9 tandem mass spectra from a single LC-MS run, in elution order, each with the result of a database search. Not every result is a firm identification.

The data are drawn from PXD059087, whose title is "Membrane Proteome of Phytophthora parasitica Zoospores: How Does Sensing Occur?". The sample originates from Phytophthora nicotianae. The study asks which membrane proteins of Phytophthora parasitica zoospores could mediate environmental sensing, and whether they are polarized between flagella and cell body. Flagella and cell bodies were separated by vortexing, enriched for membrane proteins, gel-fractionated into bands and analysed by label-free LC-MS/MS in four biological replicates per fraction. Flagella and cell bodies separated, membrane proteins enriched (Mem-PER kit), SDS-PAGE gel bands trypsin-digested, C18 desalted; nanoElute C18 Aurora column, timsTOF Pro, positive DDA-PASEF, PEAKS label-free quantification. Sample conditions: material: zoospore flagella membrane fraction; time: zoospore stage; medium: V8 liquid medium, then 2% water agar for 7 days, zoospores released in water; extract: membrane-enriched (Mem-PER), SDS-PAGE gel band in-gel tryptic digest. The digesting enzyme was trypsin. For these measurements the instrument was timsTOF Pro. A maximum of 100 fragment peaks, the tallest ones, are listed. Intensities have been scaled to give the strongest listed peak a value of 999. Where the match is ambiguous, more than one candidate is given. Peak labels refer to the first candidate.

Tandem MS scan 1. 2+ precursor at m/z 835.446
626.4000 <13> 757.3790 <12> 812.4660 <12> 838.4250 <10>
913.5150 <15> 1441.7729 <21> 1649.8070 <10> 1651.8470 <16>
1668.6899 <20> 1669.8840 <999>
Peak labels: y5 (626.4000); y7 (812.4660); y8 (913.5150); y13 (1441.7729); b7 (757.3790); p (1669.8840)
Sequence: VEGKDDITGEPLIQR [good]
Theoretical neutral mass: 1668.8683 Da
Bonds covered: 4 of 14

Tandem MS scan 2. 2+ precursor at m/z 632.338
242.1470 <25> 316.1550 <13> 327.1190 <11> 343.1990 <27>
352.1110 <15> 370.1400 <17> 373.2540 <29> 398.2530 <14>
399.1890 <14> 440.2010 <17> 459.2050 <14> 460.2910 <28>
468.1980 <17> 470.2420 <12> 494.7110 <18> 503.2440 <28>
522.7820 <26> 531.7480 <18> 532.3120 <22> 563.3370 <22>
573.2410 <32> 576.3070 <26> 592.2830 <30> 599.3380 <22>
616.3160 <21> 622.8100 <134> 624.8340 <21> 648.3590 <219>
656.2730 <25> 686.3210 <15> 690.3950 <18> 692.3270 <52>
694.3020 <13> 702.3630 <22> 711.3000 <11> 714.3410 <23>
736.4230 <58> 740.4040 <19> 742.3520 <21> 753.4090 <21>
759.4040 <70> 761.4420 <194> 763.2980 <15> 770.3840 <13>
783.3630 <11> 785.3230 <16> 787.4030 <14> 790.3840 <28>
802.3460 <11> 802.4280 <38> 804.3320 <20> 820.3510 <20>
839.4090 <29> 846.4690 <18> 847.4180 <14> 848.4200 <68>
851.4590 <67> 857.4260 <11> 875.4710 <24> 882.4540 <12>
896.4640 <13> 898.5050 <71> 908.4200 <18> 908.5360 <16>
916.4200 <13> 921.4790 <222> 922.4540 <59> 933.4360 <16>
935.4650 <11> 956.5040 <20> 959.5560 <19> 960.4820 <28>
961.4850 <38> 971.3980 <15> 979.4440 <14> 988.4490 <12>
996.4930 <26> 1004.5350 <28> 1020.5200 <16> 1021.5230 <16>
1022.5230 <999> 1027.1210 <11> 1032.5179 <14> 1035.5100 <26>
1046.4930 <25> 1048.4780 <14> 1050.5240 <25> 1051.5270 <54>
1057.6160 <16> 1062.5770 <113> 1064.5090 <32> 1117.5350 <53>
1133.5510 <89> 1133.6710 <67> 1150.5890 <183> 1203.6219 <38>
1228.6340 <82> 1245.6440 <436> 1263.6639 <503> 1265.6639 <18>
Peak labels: y6 (648.3590); y7 (761.4420); y8 (921.4790); y9 (1022.5230); y10 (1150.5890); b2 (242.1470); b3 (343.1990); b5 (616.3160); b8 (933.4360); y9-NH3^2 (503.2440); y10-NH3 (1133.5510); b6-NH3 (686.3210); b8-NH3 (916.4200); p (1263.6639)
Sequence: LQTC[Carbamidomethyl]ISTELAK [firm]
Theoretical neutral mass: 1262.6540 Da
Bonds covered: 6 of 10

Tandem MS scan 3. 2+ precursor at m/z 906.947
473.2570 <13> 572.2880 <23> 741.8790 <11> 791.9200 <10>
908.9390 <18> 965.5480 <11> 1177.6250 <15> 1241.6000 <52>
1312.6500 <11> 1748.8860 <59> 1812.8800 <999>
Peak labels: y10 (1241.6000); y11 (1312.6500); y13^2 (741.8790); b6 (572.2880); p (1812.8800)
Sequence: AC[Carbamidomethyl]VGLAPESHM[Oxidation]LLENR [tentative]

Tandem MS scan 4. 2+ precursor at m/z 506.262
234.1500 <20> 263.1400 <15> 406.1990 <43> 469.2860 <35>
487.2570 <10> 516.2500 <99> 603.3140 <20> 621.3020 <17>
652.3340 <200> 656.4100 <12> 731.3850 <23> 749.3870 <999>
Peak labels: y4 (406.1990); y6 (652.3340); y7 (749.3870); b2 (263.1400); y5-H2O (487.2570); y7-H2O (731.3850)
Sequence: YVPFVGDSK [good]
Theoretical neutral mass: 1010.5073 Da
Bonds covered: 3 of 8

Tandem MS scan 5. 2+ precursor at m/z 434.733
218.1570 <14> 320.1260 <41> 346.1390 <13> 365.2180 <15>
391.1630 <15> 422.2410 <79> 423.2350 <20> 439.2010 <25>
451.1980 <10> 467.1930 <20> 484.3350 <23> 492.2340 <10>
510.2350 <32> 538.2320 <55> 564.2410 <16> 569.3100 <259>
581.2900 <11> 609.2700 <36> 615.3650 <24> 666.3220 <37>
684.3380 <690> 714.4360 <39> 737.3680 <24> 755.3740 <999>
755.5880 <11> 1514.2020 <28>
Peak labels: y3 (365.2180); y4 (422.2410); y5 (569.3100); y6 (684.3380); y7 (755.3740); y6-H2O (666.3220); y7-H2O (737.3680); int DFG (320.1260); int ADFG (391.1630); int DFGF (467.1930)
Sequence: LADFGFAK [firm]
Theoretical neutral mass: 867.4491 Da
Bonds covered: 5 of 7

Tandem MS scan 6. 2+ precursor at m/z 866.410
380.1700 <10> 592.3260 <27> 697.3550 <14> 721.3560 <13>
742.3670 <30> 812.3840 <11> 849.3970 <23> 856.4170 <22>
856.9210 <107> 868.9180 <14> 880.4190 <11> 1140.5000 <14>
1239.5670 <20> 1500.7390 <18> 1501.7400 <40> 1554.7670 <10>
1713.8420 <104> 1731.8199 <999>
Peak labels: y8 (880.4190); y10 (1140.5000); y11 (1239.5670); b3 (380.1700); b5 (592.3260); b6 (721.3560); p (1731.8199)
Sequence: NHQLVEMDELYGGAR [good]
Theoretical neutral mass: 1730.8046 Da
Bonds covered: 5 of 14

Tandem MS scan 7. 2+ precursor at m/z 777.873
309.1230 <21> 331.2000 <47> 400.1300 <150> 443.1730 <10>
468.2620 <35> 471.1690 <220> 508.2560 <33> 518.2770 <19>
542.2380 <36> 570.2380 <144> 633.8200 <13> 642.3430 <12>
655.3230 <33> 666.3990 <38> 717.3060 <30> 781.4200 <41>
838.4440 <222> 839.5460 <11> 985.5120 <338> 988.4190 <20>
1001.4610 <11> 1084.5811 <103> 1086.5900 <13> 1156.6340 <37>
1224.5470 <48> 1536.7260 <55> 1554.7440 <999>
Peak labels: y3 (331.2000); y4 (468.2620); y6 (666.3990); y7 (781.4200); y8 (838.4440); y9 (985.5120); y10 (1084.5811); y12^2 (642.3430); b3 (400.1300); b4 (471.1690); b5 (570.2380); b6 (717.3060); b9 (988.4190); b11 (1224.5470); y12-NH3^2 (633.8200); a4 (443.1730); a5 (542.2380); p (1554.7440)
Sequence: [Gln->pyro-Glu]-QC[Carbamidomethyl]QAVFGDVVHPSK [firm]
Theoretical neutral mass: 1553.7297 Da
Bonds covered: 10 of 13

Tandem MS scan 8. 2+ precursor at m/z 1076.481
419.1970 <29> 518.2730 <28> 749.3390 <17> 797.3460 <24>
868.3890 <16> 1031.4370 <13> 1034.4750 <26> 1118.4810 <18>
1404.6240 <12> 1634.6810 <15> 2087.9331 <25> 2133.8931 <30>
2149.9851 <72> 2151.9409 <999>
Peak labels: y6 (797.3460); y7 (868.3890); y8 (1031.4370); y9 (1118.4810); y14 (1634.6810); b4 (419.1970); b5 (518.2730); b7 (749.3390); b10 (1034.4750); p (2151.9409)
Sequence: M[Oxidation]SAIVC[Carbamidomethyl]AGDLSYADSEQYR [good]
Theoretical neutral mass: 2150.9249 Da
Bonds covered: 7 of 18

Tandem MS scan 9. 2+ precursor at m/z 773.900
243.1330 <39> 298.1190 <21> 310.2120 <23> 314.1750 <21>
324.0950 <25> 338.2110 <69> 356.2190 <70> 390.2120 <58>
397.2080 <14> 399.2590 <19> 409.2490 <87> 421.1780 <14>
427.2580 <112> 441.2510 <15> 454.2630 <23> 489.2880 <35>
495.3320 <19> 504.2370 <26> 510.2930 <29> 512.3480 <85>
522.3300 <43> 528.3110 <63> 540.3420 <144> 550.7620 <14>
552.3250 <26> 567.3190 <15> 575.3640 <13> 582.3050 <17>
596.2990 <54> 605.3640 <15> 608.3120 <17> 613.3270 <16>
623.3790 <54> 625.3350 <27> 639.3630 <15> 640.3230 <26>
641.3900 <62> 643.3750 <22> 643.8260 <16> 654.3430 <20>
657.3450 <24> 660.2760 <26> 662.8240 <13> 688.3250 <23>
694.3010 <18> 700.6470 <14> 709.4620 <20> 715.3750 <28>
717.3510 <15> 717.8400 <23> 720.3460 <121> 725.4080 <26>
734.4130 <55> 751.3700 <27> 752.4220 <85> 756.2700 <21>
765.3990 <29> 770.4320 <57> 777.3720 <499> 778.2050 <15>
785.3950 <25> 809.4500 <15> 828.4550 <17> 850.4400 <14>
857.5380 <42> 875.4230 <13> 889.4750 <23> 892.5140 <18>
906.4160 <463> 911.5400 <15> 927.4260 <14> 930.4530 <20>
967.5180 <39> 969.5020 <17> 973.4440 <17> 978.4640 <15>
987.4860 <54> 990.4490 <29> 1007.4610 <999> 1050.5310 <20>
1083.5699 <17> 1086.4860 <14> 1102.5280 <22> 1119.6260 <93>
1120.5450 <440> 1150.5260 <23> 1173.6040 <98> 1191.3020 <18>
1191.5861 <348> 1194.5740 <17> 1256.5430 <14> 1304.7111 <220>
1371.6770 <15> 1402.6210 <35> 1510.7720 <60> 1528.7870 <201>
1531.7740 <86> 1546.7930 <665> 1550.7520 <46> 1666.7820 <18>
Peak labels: y3 (390.2120); y6 (720.3460); y7 (777.3720); y8 (906.4160); y9 (1007.4610); y9^2 (504.2370); y10 (1120.5450); y11 (1191.5861); y11^2 (596.2990); b2 (243.1330); b3 (356.2190); b4 (427.2580); b5 (540.3420); b6 (641.3900); b7 (770.4320); b9 (987.4860); y10-H2O (1102.5280); y12-H2O^2 (643.8260); b3-H2O (338.2110); b4-H2O (409.2490); b5-H2O (522.3300); b6-H2O (623.3790); b7-H2O (752.4220); b8-H2O (809.4500); a4 (399.2590); a5 (512.3480); p (1546.7930)
Sequence: ELLALTEGC[Carbamidomethyl]AVNTR [firm]
Theoretical neutral mass: 1545.7821 Da
Bonds covered: 9 of 13